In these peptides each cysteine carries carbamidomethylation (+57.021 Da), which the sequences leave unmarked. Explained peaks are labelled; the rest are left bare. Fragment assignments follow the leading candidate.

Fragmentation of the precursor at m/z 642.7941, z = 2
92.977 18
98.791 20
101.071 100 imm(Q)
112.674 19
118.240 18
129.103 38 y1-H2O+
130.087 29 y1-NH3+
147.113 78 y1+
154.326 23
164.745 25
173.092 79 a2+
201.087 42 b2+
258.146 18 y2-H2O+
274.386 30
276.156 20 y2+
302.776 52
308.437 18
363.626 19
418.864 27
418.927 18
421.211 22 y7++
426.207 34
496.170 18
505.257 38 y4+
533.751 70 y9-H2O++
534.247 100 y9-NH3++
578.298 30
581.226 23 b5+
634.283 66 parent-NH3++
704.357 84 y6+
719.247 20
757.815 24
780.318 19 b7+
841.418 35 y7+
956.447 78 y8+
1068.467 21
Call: AEQDHAQTQEK (prob. 99%)
Chemical formula: C51H81N17O22 | Calculated monoisotopic mass: 1283.5742 Da | Error: -0.4 ppm | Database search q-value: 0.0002 | Neutral mass: 1283.574 Da | Order not shown by the fragments: A1-E2, A6-Q7, T8-Q9

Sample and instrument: Sampled organism(s): Drosophila melanogaster. Conditions of this sample: material: flight muscle. Digestion: trypsin. Instrument and fragmentation method: Q Exactive HF, HCD.